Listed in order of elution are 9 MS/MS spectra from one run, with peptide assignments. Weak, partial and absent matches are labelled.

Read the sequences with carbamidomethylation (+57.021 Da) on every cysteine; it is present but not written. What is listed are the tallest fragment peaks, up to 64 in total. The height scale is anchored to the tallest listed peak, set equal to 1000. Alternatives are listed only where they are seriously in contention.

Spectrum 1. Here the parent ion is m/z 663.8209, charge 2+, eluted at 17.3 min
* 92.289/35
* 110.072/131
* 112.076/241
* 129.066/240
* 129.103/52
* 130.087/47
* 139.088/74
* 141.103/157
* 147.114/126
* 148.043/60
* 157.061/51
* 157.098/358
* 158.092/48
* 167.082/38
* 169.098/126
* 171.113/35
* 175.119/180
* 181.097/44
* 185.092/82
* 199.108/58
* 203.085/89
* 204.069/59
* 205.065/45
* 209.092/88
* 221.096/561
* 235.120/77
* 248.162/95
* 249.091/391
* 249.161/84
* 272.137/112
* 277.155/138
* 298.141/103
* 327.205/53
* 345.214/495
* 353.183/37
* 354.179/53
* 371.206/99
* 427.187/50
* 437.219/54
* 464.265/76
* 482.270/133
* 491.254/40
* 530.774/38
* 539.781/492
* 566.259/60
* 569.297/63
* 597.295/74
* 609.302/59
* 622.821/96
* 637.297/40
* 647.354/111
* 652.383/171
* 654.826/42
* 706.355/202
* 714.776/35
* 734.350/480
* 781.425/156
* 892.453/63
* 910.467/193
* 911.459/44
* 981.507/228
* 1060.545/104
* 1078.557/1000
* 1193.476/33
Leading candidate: no confident match

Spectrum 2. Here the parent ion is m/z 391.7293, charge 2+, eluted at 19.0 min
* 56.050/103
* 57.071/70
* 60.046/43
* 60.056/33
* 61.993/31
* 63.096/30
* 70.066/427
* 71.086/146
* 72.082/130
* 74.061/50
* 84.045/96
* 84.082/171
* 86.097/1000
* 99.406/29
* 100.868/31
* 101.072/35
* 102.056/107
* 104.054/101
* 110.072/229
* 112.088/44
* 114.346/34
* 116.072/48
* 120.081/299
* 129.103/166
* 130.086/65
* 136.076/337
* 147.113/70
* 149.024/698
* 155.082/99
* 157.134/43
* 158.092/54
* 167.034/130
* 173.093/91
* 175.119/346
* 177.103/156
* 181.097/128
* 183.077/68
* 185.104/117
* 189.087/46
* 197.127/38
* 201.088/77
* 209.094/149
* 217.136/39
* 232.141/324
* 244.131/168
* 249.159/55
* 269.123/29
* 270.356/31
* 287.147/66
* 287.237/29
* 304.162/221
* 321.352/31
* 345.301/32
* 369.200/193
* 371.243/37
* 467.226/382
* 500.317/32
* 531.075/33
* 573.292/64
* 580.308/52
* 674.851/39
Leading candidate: no reliable match

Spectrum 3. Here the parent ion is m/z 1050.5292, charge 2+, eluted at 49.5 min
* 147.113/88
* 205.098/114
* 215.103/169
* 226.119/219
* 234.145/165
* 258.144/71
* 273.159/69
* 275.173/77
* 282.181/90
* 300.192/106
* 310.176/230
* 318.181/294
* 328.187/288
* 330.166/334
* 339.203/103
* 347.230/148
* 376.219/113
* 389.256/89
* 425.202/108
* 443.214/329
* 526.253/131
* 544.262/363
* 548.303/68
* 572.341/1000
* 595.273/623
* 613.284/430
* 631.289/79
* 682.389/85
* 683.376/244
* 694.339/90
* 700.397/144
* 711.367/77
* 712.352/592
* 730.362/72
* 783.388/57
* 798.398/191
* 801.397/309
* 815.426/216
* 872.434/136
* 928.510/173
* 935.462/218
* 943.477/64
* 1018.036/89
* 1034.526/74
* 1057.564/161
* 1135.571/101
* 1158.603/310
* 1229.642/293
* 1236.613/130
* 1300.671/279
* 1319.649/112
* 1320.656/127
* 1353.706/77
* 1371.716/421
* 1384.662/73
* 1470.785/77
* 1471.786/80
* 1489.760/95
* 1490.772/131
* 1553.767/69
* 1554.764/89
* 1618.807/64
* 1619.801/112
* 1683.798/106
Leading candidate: unassigned

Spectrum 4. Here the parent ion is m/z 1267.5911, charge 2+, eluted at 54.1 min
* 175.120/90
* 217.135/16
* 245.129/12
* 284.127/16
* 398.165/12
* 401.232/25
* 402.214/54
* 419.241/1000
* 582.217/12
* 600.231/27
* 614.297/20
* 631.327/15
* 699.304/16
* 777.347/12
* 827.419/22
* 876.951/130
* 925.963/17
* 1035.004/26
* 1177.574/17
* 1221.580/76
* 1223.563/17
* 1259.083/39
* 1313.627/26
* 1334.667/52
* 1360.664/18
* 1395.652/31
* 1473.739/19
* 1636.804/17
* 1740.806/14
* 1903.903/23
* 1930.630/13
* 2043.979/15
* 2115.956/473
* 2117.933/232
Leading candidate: (pyro)-QAPGENSDVYLRPCAVYPDPFR (prob. 0.90)
Precursor error: -0.8 ppm; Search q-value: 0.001
Fragment ions: [(175.120, "y1"), (217.135, "PF-CO internal"), (245.129, "PF internal"), (284.127, "PGE internal"), (401.232, "y3-H2O"), (402.214, "y3-NH3"), (419.241, "y3"), (600.231, "PGENSD internal"), (614.297, "y5-NH3"), (631.327, "y5"), (827.419, "y13++"), (876.951, "y14++"), (925.963, "y15-NH3++"), (1035.004, "y17++"), (1221.580, "y10"), (1259.083, "prec-NH3++"), (1313.627, "b12"), (1360.664, "y11-NH3"), (1473.739, "y12-NH3"), (1636.804, "y13-NH3"), (1740.806, "b16"), (2115.956, "b19")]

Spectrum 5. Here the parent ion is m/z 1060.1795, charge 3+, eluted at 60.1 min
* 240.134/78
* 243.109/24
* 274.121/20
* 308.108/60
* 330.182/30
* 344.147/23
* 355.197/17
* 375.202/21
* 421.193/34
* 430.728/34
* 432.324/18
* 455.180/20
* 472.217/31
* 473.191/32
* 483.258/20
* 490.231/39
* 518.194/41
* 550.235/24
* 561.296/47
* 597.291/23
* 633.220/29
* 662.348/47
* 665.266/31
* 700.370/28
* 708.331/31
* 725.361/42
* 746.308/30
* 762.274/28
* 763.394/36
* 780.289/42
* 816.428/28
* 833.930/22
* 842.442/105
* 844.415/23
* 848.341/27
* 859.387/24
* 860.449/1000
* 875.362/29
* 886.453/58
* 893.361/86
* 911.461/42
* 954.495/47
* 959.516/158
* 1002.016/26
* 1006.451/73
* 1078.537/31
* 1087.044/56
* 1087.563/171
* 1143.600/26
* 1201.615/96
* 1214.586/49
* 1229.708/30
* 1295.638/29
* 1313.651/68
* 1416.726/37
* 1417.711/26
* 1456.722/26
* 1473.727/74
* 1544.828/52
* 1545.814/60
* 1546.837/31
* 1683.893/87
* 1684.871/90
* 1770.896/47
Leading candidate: unknown

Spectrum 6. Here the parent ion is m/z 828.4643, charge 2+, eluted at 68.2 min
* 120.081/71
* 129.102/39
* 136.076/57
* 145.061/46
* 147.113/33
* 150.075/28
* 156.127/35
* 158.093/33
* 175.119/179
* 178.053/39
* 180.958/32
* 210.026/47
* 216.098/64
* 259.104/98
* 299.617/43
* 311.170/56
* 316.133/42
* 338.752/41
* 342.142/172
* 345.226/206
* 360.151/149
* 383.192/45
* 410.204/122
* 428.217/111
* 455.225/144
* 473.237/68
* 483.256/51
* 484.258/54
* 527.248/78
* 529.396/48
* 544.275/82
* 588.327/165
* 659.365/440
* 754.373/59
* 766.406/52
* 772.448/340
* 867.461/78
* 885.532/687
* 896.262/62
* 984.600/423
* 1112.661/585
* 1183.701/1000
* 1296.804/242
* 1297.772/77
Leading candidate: none found

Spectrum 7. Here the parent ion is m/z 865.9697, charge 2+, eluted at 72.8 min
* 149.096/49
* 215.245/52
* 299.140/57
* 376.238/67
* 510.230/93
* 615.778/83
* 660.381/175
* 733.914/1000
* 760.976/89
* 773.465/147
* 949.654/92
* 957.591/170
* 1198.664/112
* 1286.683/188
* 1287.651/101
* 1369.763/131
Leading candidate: YTPPWEALIAPAFVR (prob. 0.90)
Precursor error: +3.3 ppm; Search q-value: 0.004; Organism: Gibberella zeae
Fragment ions: [(660.381, "y6"), (733.914, "y13++"), (773.465, "y7"), (957.591, "y9"), (1369.763, "y12")]

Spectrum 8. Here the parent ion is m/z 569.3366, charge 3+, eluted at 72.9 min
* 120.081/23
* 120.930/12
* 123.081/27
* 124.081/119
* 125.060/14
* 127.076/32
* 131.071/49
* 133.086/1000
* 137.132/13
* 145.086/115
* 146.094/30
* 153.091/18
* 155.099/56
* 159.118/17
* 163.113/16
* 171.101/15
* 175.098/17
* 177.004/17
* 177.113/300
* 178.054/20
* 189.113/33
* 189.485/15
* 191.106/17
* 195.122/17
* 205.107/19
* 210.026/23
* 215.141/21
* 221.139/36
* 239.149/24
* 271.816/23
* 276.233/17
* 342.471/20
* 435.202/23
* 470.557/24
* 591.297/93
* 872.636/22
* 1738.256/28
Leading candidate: none found

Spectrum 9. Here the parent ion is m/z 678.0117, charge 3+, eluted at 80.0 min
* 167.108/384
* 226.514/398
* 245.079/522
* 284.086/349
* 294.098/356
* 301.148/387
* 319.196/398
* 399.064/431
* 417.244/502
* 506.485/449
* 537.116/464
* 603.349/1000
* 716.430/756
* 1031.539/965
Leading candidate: no confident match

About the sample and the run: Species: Fusarium graminearum. The sample: extract: stress granule-enriched fraction. The proteins were cleaved with trypsin. Source instrument: Q Exactive.